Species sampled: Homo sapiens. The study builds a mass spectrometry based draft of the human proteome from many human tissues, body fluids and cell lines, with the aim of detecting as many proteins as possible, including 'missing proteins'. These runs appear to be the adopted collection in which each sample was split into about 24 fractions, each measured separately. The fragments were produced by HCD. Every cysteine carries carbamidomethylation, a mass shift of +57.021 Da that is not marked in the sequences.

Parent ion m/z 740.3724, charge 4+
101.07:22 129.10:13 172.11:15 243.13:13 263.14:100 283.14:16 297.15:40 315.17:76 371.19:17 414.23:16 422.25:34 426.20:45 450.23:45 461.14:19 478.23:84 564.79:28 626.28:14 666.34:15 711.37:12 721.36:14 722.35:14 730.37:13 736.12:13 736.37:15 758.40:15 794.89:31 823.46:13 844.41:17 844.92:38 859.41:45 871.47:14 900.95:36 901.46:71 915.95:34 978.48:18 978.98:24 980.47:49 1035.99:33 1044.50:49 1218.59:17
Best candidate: KKMQQNIQELEEQLEEEESARQKL [90%]
PTMs: none
Molecular formula: C123H208N36O46S
Monoisotopic mass: 2957.4764 Da
Mass error: -5.4 ppm
Share of listed intensity explained: 36%
Bonds covered: 10 of 23
Organism: Homo sapiens
Observed mass: 2957.460 Da
Peak identities:
101.07 22 Q immonium
129.10 13 b2++
172.11 15 n/a
243.13 13 n/a
263.14 100 n/a
283.14 16 n/a
297.15 40 n/a
315.17 76 n/a
371.19 17 b6-NH3++
414.23 16 n/a
422.25 34 n/a
426.20 45 n/a
450.23 45 n/a
461.14 19 n/a
478.23 84 n/a
564.79 28 b9++
626.28 14 n/a
666.34 15 y11++
711.37 12 n/a
721.36 14 y12-H2O++
722.35 14 n/a
730.37 13 y12++
736.12 13 p-NH3++++
736.37 15 p-NH3++++ iso1
758.40 15 b6
794.89 31 y13++
823.46 13 n/a
844.41 17 n/a
844.92 38 n/a
859.41 45 y14++
871.47 14 b7
900.95 36 n/a
901.46 71 n/a
915.95 34 y15++
978.48 18 n/a
978.98 24 n/a
980.47 49 y16++
1035.99 33 y17-NH3++
1044.50 49 y17++
1218.59 17 y10